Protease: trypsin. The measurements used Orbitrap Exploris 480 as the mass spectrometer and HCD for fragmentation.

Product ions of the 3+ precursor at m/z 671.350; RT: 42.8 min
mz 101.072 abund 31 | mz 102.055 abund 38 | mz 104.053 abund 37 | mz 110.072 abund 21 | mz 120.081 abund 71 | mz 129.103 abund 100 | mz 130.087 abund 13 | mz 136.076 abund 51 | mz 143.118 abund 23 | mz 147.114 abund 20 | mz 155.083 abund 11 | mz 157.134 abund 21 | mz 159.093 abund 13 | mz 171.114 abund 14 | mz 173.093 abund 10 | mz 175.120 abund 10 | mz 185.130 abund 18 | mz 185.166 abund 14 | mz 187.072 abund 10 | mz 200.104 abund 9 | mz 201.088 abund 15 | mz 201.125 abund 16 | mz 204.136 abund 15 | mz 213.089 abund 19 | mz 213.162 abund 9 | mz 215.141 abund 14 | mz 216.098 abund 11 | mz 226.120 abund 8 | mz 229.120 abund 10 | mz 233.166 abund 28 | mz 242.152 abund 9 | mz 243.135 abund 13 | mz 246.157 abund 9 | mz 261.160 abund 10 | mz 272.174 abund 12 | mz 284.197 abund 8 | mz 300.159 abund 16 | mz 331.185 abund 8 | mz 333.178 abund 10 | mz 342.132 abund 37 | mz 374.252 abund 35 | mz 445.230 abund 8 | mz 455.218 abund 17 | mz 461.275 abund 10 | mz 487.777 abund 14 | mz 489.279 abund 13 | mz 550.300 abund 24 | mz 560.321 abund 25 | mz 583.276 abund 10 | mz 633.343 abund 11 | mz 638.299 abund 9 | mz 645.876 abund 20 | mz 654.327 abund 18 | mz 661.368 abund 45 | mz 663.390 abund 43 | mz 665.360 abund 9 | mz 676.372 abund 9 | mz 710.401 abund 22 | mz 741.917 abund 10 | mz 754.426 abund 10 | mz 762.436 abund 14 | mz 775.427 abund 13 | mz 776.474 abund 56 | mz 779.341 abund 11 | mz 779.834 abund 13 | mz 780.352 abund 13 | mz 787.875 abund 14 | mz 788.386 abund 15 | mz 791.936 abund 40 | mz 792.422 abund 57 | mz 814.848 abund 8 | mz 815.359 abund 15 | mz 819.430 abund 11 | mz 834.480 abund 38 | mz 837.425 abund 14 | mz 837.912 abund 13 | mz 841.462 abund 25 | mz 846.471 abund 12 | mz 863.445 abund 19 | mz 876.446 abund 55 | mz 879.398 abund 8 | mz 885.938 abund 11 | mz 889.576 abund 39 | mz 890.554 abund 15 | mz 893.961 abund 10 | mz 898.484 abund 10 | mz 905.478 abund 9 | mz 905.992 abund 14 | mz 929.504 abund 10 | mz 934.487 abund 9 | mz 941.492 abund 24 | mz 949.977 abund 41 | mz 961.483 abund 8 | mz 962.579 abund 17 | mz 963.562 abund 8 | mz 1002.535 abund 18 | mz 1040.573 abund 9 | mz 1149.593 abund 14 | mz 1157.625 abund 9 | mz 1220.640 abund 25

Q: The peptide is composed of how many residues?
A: The peptide is 17 residues long.

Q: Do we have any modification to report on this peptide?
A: No reportable modification.

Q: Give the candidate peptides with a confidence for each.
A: {"IFDEIRDIFAMTADARK": "99%"}

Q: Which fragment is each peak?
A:
147.114: y1
374.252: y3
489.279: y4
560.321: y5
661.368: y6
331.185: y6++
792.422: y7
863.445: y8
876.446: y15++
949.977: y16++
261.160: b2
445.230: b7++
1002.535: b8
1149.593: b9
1220.640: b10
129.103: y1-H2O
130.087: y1-NH3
233.166: a2
665.360: precursor-H2O+++
102.055: Imm-E
104.053: Imm-M
120.081: Imm-F

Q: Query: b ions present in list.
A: b2, b7, b8, b9 and b10.